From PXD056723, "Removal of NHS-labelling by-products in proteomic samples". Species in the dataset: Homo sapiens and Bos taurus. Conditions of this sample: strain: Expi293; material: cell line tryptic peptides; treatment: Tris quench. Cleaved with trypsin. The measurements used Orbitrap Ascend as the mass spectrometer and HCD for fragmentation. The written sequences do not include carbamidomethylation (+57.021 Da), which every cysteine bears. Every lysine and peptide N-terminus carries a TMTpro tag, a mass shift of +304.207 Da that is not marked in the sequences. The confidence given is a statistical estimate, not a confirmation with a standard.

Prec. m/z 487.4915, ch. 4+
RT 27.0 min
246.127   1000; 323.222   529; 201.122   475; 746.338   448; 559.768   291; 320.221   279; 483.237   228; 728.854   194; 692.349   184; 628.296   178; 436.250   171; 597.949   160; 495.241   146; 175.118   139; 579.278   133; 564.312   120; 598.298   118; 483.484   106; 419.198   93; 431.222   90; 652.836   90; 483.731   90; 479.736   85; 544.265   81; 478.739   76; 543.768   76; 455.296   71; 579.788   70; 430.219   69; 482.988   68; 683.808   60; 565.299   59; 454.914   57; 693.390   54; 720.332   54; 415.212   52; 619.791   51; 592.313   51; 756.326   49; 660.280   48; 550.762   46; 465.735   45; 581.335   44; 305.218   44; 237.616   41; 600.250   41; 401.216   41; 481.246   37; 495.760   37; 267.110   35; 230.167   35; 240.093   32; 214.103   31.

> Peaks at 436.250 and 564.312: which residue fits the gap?
The spacing of 128.062 matches glutamine (Q), whose residue mass is 128.059.

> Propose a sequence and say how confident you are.
MQQHEQALADCRR [0.99]

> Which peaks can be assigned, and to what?
246.127: y3(2+)
559.768: y9(2+)
483.237: precursor-NH3(4+)
728.854: b10(2+)
628.296: y10(2+)
436.250: b1
495.241: y8(2+)
175.118: y1
579.278: b7(2+)
564.312: b2
483.484: precursor-NH3(4+) isotope
419.198: y10(3+)
431.222: y7(2+)
483.731: precursor-NH3(4+) 2nd isotope
479.736: b5(2+)
544.265: b6(2+) isotope
543.768: b6(2+)
482.988: precursor-H2O(4+)
683.808: y11-NH3(2+)
720.332: b10-NH3(2+)
415.212: b4(2+)
619.791: y10-NH3(2+)
660.280: y5-NH3
550.762: y9-H2O(2+)
237.616: y3-NH3(2+)

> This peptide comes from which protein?
E3 ubiquitin-protein ligase CHIP (STUB1, Q9UNE7, Homo sapiens), residues 73 to 85 (shared; other genes: 3).

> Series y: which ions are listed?
y1, y3, y7, y8, y9 and y10.

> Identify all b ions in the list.
b1, b2, b4, b5, b6, b7 and b10.